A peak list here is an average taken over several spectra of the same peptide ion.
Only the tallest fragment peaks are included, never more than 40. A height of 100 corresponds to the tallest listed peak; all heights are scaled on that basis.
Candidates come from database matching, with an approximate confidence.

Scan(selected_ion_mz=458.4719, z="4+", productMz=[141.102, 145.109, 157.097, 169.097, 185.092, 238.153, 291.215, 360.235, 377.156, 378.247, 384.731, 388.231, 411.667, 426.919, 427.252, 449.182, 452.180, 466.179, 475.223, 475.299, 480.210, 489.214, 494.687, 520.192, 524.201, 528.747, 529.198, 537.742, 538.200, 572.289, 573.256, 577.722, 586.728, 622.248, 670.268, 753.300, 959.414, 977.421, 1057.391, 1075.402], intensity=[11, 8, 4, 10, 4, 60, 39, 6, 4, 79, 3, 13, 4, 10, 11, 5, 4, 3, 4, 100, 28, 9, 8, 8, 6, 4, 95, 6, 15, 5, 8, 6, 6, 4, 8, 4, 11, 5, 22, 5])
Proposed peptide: (+144.10)-RS(+79.97)SDTC(+57.02)GSPALPSK(+144.10)
ID confidence: low, 50%
Alternatives: (+144.10)-RSS(+79.97)DTC(+57.02)GSPALPSK(+144.10) - low, 50%
Positional isomers that this scan does not fully resolve.
Taxon: Mus musculus
Assignments, assuming the first:
  475.299 y3
  529.198 b8-H2O++
  378.247 y2
  238.153 y3++
  291.215 y1
  1057.391 b8-H2O
  538.200 b8++
  141.102 internal PA-CO
  169.097 internal PA
  489.214 b8-H3PO4++
  145.109 cleaved tag
  494.687 b7++
  573.256 b10-H3PO4++
  670.268 b4
  586.728 b9++
  537.742 b9-H3PO4++
  577.722 b9-H2O++
  360.235 y2-H2O
  977.421 b8-H3PO4
  572.289 b4-H3PO4
  1075.402 b8
  185.092 internal SP
  157.097 internal SP-CO
  622.248 b10++
  377.156 b5-H2O++
  753.300 b5-H2O
  466.179 b6++

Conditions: Source species: Mus musculus. The data were collected using HCD fragmentation.